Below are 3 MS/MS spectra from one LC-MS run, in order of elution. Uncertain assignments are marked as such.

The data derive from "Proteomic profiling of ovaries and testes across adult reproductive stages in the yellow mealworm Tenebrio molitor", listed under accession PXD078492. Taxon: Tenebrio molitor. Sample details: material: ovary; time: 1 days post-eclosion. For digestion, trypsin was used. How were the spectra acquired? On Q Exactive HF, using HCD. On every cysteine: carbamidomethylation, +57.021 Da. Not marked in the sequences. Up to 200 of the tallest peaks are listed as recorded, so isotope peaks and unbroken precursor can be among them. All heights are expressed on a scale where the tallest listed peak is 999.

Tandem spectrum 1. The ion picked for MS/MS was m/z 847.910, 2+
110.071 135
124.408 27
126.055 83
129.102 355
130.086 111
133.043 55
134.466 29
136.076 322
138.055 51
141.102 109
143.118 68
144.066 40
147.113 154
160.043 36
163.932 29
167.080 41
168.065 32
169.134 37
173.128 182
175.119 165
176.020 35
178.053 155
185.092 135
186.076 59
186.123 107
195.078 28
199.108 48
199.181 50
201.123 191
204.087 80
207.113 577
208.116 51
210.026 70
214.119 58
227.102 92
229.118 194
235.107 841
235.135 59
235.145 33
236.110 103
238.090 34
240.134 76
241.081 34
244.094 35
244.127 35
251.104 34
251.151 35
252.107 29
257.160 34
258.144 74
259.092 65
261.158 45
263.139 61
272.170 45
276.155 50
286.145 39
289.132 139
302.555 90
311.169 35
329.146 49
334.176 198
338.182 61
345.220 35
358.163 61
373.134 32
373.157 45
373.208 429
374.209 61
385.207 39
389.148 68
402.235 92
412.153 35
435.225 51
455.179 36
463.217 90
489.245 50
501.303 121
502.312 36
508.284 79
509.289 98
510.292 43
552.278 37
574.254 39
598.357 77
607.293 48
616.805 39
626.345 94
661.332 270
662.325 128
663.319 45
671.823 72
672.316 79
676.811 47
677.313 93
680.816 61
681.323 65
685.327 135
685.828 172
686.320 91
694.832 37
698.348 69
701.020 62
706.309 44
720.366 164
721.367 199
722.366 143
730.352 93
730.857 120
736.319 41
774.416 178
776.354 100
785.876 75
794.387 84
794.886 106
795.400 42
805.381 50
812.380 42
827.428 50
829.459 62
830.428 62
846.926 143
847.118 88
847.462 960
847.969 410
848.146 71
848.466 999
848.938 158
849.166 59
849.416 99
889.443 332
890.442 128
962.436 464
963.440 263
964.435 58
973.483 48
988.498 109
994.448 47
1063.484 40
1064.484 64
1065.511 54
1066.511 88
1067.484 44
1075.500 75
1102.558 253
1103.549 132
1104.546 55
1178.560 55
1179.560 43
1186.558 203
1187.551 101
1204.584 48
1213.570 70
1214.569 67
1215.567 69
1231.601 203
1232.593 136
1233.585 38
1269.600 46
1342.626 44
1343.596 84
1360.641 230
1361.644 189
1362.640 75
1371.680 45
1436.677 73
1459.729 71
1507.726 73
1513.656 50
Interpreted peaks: 147.113 -> y1 +K, 276.155 -> y2 +E, 373.208 -> y3 +P, 501.303 -> y4 +K, 661.332 -> y5 +C, 774.416 -> y6 +L, 889.443 -> y7 +D, 1102.558 -> y9 +NV, 1231.601 -> y10 +E, 1360.641 -> y11 +E, 680.816 -> y11++, 730.352 -> y12++ +V, 235.107 -> b2 +AY, 334.176 -> b3 +V, 463.217 -> b4 +E, 706.309 -> b6 +EN, 805.381 -> b7 +V, 129.102 -> y1-H2O, 130.086 -> y1-NH3, 258.144 -> y2-H2O, 607.293 -> y10-H2O++, 1342.626 -> y11-H2O, 671.823 -> y11-H2O++, 672.316 -> y11-NH3++, 574.254 -> b5-H2O, 207.113 -> a2, 435.225 -> a4, 186.123 -> int NV-CO, 199.108 -> int PE-CO, 201.123 -> int VE-CO, 214.119 -> int NV, 227.102 -> int PE, 229.118 -> int VE, 235.145 -> int YV-CO, 241.081 -> int EE-H2O, 244.094 -> int EN, 259.092 -> int EE, 263.139 -> int YV, 289.132 -> int CK, 329.146 -> int NVD, 358.163 -> int VEE, 373.134 -> int EEN, 389.148 -> int DLC, 133.043 -> imm(C(cam)), 136.076 -> imm(Y), 208.116 -> a2 isotope, 236.110 -> b2 isotope, 374.209 -> y3 isotope, 681.323 -> y11++ isotope, 730.857 -> y12++ isotope, 890.442 -> y7 isotope, 1361.644 -> y11 isotope, 1362.640 -> y11 2nd isotope
Top hit: AYVEENVDLCKPEK via the M+1 peak
Assignment confidence: 99%

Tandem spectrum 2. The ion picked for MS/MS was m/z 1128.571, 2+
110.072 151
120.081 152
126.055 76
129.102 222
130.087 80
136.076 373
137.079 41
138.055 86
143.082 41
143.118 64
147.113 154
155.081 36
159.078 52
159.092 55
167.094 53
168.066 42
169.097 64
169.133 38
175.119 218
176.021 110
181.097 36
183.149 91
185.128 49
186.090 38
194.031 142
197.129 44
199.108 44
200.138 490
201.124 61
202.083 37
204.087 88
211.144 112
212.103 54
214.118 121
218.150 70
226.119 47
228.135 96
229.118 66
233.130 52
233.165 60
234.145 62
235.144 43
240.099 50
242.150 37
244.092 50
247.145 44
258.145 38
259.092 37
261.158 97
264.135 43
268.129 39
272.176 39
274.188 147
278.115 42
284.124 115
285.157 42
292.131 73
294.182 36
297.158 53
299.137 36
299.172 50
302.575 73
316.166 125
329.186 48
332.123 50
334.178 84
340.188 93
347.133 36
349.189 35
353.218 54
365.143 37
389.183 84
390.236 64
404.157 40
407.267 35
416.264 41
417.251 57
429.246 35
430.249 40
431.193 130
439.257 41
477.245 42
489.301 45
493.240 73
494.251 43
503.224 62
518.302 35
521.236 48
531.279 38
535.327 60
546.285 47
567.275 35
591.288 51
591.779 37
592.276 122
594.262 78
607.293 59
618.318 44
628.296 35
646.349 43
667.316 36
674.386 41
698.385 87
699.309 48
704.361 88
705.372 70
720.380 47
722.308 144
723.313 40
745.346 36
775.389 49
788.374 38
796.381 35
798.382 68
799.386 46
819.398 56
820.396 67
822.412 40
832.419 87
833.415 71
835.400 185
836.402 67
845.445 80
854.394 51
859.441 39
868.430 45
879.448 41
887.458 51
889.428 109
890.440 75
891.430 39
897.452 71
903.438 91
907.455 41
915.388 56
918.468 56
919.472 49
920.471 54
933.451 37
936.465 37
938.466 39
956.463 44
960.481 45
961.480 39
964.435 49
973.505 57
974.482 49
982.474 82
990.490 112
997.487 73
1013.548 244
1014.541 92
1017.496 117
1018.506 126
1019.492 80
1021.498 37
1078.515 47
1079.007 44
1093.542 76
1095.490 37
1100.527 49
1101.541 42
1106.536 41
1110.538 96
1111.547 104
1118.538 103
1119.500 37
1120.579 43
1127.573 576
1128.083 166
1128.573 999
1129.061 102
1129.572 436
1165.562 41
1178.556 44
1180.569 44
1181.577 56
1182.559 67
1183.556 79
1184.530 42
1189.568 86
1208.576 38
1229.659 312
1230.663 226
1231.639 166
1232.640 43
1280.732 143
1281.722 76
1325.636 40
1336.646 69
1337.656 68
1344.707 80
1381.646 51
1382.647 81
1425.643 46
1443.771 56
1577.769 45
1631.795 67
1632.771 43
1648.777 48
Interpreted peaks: 147.113 -> y1 +K, 390.236 -> y4 +SGV, 489.301 -> y5 +V, 674.386 -> y7 +GQ, 973.505 -> y10 +NGQ, 1189.568 -> y12 +TD, 1336.646 -> y13 +F, 247.145 -> b2 +VF, 334.178 -> b3 +S, 129.102 -> y1-H2O, 130.087 -> y1-NH3, 788.374 -> y15-H2O++, 316.166 -> b3-H2O, 429.246 -> b4-H2O, 1127.573 -> precursor++, 120.081 -> imm(F), 1128.083 -> precursor++ isotope, 1337.656 -> y13 isotope
Top hit: VFSILTQEFTDNGQGQVSGVK via the M+2 peak
Assignment confidence: 75%
Other possibilities: another sequence or form (prob. 25%)

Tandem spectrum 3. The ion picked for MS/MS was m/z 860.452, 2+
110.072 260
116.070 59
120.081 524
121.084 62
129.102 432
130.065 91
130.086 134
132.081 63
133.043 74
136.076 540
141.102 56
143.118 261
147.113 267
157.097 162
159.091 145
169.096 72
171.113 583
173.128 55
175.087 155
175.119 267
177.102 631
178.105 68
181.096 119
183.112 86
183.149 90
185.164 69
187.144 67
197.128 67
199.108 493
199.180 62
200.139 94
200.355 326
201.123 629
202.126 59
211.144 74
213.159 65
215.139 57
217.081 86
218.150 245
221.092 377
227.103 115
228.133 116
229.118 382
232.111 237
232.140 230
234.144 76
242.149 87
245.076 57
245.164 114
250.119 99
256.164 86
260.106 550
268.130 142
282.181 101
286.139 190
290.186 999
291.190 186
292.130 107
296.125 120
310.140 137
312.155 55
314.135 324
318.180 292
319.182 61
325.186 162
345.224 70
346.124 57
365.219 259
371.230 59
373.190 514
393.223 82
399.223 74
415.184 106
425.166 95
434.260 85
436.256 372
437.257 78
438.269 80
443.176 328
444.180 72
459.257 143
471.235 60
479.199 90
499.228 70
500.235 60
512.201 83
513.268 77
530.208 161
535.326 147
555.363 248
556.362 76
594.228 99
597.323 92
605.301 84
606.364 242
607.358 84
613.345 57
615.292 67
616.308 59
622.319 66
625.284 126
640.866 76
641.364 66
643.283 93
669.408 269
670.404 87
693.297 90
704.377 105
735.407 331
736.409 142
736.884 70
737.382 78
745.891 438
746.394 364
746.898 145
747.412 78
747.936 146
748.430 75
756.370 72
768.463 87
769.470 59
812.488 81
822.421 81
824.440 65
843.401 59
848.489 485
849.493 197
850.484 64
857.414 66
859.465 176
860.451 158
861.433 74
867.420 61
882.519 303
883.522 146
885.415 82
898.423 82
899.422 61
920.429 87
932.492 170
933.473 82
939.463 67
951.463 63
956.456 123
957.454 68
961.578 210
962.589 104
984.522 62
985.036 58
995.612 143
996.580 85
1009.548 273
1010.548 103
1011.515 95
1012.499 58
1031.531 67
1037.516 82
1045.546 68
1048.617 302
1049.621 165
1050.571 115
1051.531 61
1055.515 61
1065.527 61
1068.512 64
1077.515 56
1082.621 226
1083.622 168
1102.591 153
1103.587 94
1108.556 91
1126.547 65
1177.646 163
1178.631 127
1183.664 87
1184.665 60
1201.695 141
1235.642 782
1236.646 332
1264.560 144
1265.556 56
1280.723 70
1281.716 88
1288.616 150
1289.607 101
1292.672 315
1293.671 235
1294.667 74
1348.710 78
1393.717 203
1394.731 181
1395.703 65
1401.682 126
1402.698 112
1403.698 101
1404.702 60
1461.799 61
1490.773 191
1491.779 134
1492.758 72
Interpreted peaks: 147.113 -> y1 +K, 218.150 -> y2 +A, 365.219 -> y3 +F, 436.256 -> y4 +A, 535.326 -> y5 +V, 606.364 -> y6 +A, 735.407 -> y7 +E, 848.489 -> y8 +L, 961.578 -> y9 +L, 1048.617 -> y10 +S, 1177.646 -> y11 +E, 1292.672 -> y12 +D, 1393.717 -> y13 +T, 1490.773 -> y14 +P, 745.891 -> y14++, 229.118 -> b2 +VE, 129.102 -> y1-H2O, 130.086 -> y1-NH3, 200.139 -> y2-H2O, 736.884 -> y14-H2O++, 737.382 -> y14-NH3++, 201.123 -> a2, 242.149 -> int AVA, 296.125 -> int PTD-H2O, 314.135 -> int PTD, 318.180 -> int VAF, 346.124 -> int TDE, 443.176 -> int EPTD, 530.208 -> int PTDES, 120.081 -> imm(F), 121.084 -> imm(F) isotope, 202.126 -> a2 isotope, 319.182 -> int VAF isotope, 437.257 -> y4 isotope, 444.180 -> int EPTD isotope, 736.409 -> y7 isotope, 746.394 -> y14++ isotope, 746.898 -> y14++ 2nd isotope, 849.493 -> y8 isotope, 962.589 -> y9 isotope, 1049.621 -> y10 isotope, 1293.671 -> y12 isotope, 1294.667 -> y12 2nd isotope, 1394.731 -> y13 isotope, 1491.779 -> y14 isotope
Top hit: VEPTDESLLEAVAFAK via the M+1 peak
Assignment confidence: 90%